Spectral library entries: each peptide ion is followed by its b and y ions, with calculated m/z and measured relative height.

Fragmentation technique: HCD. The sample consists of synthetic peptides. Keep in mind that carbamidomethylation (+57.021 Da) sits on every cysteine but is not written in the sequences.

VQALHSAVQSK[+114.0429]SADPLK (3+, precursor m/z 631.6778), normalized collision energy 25
• 147.113: 29% y1
• 228.134: 31% b2
• 260.197: 9% y2
• 299.171: 23% b3
• 357.250: 74% y3
• 403.730: 9% b8 2+
• 472.277: 10% y4
• 480.261: 21% y8 2+
• 543.314: 10% y5
• 544.291: 21% y9 2+
• 630.346: 56% y6
• 707.383: 15% b7
• 741.389: 25% y13 2+
• 768.892: 78% b14 2+
• 797.931: 34% y14 2+
• 806.452: 58% b8
• 833.450: 100% y15 2+
• 873.960: 19% b16 2+
• 897.479: 12% y16 2+
• 934.510: 25% b9
• 959.516: 43% y8

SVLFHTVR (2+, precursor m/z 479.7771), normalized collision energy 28
• 175.119: 12% y1
• 187.108: 67% b2
• 256.651: 35% y4 2+
• 274.187: 5% y2
• 300.192: 36% b3
• 330.185: 43% y5 2+
• 375.235: 29% y3
• 386.727: 100% y6 2+
• 436.261: 11% y7 2+
• 447.260: 3% b4
• 512.294: 80% y4
• 584.319: 4% b5
• 659.362: 95% y5
• 685.367: 2% b6
• 772.446: 91% y6

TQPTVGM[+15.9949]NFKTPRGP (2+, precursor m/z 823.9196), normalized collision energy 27
• 230.114: 19% b2
• 426.246: 14% y4
• 428.214: 2% b4
• 527.294: 10% y5
• 560.776: 2% b10 2+
• 610.316: 2% y11 2+
• 655.389: 3% y6
• 660.840: 1% y12 2+
• 709.366: 100% y13 2+
• 737.877: 1% b13 2+
• 773.396: 1% y14 2+
• 802.457: 2% y7
• 916.500: 3% y8
• 1120.557: 11% y10
• 1219.625: 2% y11
• 1221.593: 3% b11
• 1320.673: 1% y12
• 1417.726: 14% y13